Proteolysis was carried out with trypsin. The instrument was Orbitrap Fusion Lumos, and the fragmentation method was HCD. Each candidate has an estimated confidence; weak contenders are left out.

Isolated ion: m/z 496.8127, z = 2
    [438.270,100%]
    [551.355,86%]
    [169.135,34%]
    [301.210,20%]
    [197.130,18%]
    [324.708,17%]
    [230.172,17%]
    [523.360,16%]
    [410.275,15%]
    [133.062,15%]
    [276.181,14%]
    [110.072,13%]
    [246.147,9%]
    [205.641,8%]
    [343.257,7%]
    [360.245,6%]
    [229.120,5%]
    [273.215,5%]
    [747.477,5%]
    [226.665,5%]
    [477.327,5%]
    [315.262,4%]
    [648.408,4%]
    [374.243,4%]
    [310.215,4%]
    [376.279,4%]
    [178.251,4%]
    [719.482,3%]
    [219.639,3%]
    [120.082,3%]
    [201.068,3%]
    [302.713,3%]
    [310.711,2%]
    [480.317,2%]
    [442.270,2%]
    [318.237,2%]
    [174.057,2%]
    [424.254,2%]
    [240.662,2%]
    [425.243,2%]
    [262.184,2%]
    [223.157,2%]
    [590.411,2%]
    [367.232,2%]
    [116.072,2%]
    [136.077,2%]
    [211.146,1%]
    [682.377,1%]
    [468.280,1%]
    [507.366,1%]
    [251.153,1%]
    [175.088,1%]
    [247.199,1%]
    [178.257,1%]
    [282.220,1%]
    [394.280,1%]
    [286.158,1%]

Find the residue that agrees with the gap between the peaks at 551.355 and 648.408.
With a residue mass of 97.053, proline (P) matches the gap of 97.053.

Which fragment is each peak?
110.072 imm H
133.062 y1
169.135 int(PV-CO)
197.130 int(PV)
211.146 int(IP)
223.157 int(HI-CO)
229.120 y2-NH3
230.172 tag ion
246.147 y2
251.153 int(HI)
273.215 a1
301.210 b1
310.215 int(IPV)
324.708 b4++
374.243 b5++
410.275 a2
425.243 y4-NH3
438.270 b2
442.270 y4
523.360 a3
551.355 b3
648.408 b4
719.482 a5
747.477 b5

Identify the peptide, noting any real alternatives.
(tmt)-AHIPVLN (98%)